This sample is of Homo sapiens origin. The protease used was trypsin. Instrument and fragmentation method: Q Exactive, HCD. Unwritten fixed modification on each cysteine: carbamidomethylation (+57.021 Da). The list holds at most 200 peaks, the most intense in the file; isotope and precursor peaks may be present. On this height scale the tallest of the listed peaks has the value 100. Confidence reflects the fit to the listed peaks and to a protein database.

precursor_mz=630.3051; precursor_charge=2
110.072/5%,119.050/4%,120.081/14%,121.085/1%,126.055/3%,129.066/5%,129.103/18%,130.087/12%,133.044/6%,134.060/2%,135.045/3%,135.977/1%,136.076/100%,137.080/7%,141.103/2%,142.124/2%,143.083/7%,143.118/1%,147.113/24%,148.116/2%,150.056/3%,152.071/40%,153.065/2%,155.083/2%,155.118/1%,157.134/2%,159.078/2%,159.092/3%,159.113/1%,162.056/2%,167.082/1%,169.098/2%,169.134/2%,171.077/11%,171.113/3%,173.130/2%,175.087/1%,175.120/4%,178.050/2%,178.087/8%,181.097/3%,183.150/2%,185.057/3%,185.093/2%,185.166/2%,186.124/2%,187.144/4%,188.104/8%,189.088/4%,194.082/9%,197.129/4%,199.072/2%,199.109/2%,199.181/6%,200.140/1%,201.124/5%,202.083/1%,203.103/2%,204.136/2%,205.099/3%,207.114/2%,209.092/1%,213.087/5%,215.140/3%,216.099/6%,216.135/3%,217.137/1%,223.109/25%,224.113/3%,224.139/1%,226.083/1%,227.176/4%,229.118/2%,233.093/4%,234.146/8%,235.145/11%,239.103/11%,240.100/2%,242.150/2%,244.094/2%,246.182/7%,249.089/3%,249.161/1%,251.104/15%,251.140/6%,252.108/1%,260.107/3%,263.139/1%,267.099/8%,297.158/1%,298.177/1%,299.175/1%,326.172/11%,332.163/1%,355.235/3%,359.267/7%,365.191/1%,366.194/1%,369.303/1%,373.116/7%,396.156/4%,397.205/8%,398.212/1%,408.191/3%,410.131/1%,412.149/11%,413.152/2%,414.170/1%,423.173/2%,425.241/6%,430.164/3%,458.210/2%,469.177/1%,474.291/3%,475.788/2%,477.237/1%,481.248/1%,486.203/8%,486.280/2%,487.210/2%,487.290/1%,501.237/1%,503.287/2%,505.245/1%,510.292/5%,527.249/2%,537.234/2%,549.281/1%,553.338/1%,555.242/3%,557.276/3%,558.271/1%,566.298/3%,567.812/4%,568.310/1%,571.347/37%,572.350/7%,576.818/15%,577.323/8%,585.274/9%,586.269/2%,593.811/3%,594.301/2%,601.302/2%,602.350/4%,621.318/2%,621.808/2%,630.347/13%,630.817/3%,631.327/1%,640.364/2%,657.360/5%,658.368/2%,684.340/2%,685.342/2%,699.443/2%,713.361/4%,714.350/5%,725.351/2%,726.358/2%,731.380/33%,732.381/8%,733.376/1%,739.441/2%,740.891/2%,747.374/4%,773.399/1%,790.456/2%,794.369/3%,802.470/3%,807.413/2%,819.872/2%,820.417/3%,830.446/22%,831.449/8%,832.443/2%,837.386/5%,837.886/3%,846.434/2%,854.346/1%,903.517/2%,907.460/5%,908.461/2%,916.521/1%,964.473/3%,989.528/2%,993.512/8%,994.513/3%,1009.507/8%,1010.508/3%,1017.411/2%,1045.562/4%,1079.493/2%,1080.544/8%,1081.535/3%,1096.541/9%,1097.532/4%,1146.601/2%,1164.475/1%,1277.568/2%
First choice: unassigned
Observed mass: 1258.596 Da